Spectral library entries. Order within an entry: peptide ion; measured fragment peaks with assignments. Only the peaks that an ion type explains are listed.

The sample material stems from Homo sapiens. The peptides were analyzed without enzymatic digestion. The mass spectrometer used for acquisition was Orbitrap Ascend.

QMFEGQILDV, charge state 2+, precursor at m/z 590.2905
120.08 1.000 = imm. F
721.30 0.714 = b6
233.11 0.522 = y2
817.36 0.315 = b7-NH3
834.38 0.237 = b7
118.09 0.220 = y1
704.27 0.219 = b6-NH3
816.37 0.190 = b7-H2O
703.29 0.178 = b6-H2O
593.24 0.172 = b5
390.15 0.149 = b3-NH3
Confidence: confident